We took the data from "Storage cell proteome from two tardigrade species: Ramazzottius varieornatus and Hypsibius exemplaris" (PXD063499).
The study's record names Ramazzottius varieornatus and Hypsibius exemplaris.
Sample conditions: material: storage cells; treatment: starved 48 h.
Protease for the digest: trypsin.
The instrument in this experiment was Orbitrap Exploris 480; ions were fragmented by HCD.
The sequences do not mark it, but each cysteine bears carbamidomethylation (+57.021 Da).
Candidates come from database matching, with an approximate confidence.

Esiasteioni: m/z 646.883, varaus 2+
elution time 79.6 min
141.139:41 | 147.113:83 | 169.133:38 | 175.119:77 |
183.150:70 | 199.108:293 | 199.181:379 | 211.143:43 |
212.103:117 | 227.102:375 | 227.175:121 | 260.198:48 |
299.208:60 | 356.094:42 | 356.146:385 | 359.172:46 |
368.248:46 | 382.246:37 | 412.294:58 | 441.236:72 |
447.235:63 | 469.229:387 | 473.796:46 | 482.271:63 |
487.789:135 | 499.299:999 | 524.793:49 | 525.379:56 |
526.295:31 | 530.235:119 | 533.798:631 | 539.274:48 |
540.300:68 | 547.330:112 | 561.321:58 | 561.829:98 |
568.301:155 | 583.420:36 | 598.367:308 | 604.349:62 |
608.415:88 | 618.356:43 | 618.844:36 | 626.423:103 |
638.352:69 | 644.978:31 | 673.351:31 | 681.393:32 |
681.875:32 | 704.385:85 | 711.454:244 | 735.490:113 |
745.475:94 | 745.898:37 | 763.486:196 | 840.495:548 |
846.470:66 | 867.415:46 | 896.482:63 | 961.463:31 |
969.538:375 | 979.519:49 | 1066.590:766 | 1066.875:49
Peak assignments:
y1 +R	175.119
y4 +PVQ	499.299
y5 +V	598.367
y6 +L	711.454
y7 +E	840.495
y8 +E	969.538
y9 +P	1066.590
y9++	533.798
b2 +II	227.175
y4-NH3	482.271
y9-H2O++	524.793
a2	199.181
internal-IP-CO	183.150
internal-PE-CO	199.108
internal-IP	211.143
internal-PE	227.102
internal-PEE	356.146
internal-IPEE	469.229
internal-PEELV	568.301
Proposed peptide: IIPEELVPVQR (moderate); or LIPEELVPVQR (very weak)
Mass alone cannot separate the I and L versions.
Measured neutral mass: 1291.751 Da